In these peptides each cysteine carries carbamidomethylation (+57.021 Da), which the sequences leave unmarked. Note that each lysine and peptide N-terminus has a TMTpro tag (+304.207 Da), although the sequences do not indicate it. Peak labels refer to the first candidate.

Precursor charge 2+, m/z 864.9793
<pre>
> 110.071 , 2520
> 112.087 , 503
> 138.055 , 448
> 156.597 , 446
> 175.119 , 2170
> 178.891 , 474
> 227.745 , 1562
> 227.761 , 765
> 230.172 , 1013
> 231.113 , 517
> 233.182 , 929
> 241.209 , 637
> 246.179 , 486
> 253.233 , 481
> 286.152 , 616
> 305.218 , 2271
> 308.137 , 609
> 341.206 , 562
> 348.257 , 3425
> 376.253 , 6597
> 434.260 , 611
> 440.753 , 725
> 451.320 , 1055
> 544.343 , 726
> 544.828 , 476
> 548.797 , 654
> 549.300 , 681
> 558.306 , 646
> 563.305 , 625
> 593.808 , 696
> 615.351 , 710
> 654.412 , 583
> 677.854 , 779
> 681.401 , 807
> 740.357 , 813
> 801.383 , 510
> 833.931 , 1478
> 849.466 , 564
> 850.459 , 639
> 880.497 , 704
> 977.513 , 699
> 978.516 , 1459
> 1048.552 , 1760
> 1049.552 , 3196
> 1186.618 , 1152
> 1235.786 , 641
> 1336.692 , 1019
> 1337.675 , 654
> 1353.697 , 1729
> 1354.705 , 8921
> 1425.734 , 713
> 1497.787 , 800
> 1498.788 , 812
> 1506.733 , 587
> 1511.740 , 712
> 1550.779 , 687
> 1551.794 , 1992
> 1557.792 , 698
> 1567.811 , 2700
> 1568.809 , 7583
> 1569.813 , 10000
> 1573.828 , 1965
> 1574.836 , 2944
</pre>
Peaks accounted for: y(1)+ 175.119 | y(5)+ 615.351 | y(7)+ 849.466 | y(8)+ 977.513 | y(9)+ 1048.552 | y(12)+ 1353.697 | b(1)+ 376.253 | b(3)+ 544.343 | b(4)+ 681.401 | b(6)+ 880.497 | b(6)++ 440.753 | y(2)-NH3+ 286.152 | y(12)-NH3+ 1336.692 | b(8)-H2O++ 548.797 | a(1)+ 348.257 | immonium H 110.071 | immonium R-NH3 112.087 | b(8)-H2O++ M+1 549.300
First choice: APAHAQSFLAQQR
Confidence in the match: 99%
PTMs: only the fixed ones
Formula: C70[13C]7H122N22[15N]2O21
Calculated mass: 1727.9392 Da
Mass error: +2.8 ppm
Bonds covered: 7 of 12

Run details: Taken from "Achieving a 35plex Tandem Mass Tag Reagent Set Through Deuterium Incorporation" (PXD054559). Derived from Homo sapiens. Sample conditions: material: cells. The peptides come from proteins digested with trypsin. How were the ions fragmented? By HCD.